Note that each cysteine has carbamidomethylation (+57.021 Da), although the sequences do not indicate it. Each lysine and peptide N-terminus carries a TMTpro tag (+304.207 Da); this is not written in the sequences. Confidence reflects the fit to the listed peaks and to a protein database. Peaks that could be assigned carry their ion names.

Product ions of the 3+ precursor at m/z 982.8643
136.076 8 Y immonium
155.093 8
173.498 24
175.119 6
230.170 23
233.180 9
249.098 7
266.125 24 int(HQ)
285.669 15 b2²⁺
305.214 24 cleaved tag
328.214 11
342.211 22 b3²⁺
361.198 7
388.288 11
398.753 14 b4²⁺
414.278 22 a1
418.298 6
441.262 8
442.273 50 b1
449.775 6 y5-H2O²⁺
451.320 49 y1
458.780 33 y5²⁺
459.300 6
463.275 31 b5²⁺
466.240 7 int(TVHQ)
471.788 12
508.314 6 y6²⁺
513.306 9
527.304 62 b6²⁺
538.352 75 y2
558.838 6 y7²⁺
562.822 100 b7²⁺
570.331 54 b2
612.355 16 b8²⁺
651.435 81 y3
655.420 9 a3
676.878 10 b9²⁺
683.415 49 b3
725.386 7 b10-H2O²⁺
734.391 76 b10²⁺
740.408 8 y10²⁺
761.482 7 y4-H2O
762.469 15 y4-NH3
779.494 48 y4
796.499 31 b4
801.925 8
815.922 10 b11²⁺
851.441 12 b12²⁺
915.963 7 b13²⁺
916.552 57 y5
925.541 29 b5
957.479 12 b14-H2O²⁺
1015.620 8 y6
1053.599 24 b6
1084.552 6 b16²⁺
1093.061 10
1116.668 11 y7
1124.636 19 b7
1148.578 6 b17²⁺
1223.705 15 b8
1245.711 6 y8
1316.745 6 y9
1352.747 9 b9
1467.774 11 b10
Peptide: HQILEQAVEDYAETVHQLSK [very strong, 99%]
Cleavages seen: 19 of 19
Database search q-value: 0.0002
Source protein: Spectrin beta chain (Sptbn1, A6JQC5)
Residues: 1634-1653
Precursor neutral mass: 2945.571 Da
Order taken from the database: none

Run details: Organism of origin: Rattus norvegicus. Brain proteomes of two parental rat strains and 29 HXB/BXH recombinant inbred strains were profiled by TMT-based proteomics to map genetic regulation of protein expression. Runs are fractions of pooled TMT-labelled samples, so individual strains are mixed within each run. Experimental condition: material: whole brain. Enzymatic digestion was performed using trypsin. Fragment spectra were generated by HCD and measured on Orbitrap Fusion.